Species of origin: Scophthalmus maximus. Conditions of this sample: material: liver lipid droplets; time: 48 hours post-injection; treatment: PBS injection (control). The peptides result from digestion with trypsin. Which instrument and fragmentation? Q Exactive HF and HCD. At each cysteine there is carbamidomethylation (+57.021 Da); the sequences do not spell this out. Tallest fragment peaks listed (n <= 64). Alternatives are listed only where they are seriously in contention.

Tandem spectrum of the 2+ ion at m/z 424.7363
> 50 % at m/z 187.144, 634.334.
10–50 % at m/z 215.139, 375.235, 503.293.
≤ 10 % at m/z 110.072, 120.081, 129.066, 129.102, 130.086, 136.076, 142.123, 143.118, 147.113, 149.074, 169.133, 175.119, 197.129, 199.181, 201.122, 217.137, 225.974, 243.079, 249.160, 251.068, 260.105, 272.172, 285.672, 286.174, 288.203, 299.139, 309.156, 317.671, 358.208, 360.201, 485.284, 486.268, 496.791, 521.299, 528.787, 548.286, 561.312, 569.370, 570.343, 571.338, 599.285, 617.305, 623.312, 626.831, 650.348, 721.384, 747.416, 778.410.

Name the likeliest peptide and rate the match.
TLMQSIR
How sure: 99%

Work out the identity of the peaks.
175.12: y1+; 187.14: a2+; 197.13: b2-H2O+; 201.12: SI internal; 215.14: b2+; 260.11: MQ internal; 288.20: y2+; 309.16: y5-NH3++; 317.67: y5++; 358.21: y3-NH3+; 375.24: y3+; 485.28: y4-H2O+; 486.27: y4-NH3+; 503.29: y4+; 617.31: y5-NH3+; 634.33: y5+; 747.42: y6+

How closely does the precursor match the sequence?
Compared with the calculated m/z (424.7366), the error amounts to -0.6 ppm.

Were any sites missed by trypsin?
Zero.

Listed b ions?
b2.

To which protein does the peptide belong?
UDP-glucuronosyltransferase (F2P81_022751, A0A2U9CND9), residues 141 to 147 (shared; other genes: 1).